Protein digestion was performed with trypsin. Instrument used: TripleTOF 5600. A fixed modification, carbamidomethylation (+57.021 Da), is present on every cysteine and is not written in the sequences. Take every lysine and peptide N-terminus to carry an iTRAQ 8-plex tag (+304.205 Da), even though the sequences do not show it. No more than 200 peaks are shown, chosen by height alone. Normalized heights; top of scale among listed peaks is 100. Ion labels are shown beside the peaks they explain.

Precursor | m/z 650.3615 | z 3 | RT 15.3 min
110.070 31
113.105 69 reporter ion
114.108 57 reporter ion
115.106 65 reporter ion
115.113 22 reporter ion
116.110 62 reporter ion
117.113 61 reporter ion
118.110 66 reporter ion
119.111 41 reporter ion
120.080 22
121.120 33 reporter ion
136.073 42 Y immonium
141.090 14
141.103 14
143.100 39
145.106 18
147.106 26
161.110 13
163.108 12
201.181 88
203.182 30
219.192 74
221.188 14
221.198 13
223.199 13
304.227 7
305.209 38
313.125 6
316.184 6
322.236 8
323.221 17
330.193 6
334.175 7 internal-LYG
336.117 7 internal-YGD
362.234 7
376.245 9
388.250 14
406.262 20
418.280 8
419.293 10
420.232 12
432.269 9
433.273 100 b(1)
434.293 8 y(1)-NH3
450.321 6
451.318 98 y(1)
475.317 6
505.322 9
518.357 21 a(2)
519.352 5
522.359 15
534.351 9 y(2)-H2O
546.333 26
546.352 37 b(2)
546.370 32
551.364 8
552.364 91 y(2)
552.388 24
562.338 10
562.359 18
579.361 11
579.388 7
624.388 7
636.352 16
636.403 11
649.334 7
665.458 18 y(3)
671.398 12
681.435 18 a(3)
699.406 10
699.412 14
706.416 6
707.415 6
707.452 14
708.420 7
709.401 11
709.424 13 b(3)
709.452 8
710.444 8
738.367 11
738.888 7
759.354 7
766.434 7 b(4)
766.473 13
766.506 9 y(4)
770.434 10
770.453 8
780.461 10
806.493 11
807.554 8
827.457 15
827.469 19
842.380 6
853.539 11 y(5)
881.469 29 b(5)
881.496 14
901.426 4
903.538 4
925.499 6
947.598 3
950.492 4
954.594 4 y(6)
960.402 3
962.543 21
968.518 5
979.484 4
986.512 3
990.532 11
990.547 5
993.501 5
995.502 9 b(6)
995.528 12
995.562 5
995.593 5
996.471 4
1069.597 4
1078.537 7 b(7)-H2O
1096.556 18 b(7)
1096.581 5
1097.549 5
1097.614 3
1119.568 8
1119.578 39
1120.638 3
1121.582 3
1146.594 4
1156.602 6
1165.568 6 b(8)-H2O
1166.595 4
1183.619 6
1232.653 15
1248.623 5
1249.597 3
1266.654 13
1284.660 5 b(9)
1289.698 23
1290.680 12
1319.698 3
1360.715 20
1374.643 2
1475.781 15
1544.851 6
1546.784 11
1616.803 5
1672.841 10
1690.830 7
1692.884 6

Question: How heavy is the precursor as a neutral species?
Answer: 1948.063 Da, i.e. (m/z − 1.00728) × 3.

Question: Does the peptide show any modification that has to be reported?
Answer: No, there is none to report.

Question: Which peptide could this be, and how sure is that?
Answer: QLYGDNTSTITK [99%]

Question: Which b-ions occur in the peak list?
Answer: b1, b2, b3, b4, b5, b6, b7 and b9.

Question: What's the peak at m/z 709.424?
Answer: The peak at m/z 709.424 is the ion b(3), which here means the first 3 residues (QLY), charge 1+.